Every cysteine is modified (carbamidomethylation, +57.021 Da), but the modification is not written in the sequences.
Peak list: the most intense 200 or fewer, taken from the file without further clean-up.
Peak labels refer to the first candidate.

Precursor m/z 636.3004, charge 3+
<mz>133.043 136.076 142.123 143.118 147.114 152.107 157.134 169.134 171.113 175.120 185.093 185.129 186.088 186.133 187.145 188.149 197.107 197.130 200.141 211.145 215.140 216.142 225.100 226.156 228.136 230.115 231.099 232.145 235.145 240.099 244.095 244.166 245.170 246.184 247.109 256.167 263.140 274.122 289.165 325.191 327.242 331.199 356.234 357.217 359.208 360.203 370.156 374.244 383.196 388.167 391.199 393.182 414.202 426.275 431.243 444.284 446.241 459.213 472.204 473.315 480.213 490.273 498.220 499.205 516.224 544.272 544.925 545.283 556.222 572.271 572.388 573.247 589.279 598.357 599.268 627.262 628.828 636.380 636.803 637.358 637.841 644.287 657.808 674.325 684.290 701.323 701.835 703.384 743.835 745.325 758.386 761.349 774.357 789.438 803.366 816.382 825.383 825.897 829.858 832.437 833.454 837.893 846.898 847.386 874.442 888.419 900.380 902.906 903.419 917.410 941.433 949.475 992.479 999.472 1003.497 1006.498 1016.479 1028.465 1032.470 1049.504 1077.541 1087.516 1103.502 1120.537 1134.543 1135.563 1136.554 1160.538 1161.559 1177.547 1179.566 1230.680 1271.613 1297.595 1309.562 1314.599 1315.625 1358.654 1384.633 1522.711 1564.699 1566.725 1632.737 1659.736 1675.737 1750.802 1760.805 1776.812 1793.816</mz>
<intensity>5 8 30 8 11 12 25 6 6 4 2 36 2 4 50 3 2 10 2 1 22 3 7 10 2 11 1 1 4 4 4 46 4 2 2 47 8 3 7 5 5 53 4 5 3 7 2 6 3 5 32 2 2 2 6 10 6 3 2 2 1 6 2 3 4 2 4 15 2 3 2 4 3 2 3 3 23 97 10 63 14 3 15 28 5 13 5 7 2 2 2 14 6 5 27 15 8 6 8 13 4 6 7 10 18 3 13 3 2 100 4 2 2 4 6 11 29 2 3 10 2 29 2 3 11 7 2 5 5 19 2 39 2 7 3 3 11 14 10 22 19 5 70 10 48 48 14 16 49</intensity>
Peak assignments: 147.114 [y1], 244.166 [y2], 331.199 [y3], 444.284 [y4], 832.437 [y7], 992.479 [y8], 1120.537 [y10], 1177.547 [y11], 589.279 [y11^2+], 1314.599 [y12], 657.808 [y12^2+], 701.323 [y13^2+], 1564.699 [y14], 1793.816 [y16], 215.140 [b2], 1760.805 [b16], 226.156 [y2-H2O], 426.275 [y4-H2O], 598.357 [y5-NH3], 758.386 [y6-NH3], 1032.470 [y9-NH3], 1103.502 [y10-NH3], 1297.595 [y12-NH3], 1675.737 [y15-NH3], 197.130 [b2-H2O], 325.191 [b3-H2O], 187.145 [a2], 186.088 [internal-GAG], 370.156 [internal-YSH-H2O], 388.167 [internal-YSH], 393.182 [internal-TQY], 480.213 [internal-TQYS], 516.224 [internal-QYSH], 133.043 [C(cam) immonium], 136.076 [Y immonium], 188.149 [a2 13C], 216.142 [b2 13C], 245.170 [y2 13C], 701.835 [y13^2+ 13C], 833.454 [y7 13C]
Candidate: LTQYSHGAGCGCK(carb)ISPK (0.90)
Molecular formula: C79H127N25O26S2; Calculated monoisotopic mass: 1905.8826 Da; Error: -1.7 ppm; Share of listed intensity explained: 28%; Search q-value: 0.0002; Precursor neutral mass: 1905.879 Da; Order taken from the database: A8-G9, G11-K13

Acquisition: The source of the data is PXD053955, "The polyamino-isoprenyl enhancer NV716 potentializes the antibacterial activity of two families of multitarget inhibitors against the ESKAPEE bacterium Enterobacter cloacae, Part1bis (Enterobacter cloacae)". Origin (species): Enterobacter cloacae. Sample conditions: strain: ATCC 23355; material: cell lysate; extract: streptavidin enrichment of click-labelled proteins. Digested with trypsin. Mass spectrometer: Q Exactive Plus. Fragment m/z values are singly charged equivalents where a charge could be assigned, and as recorded otherwise.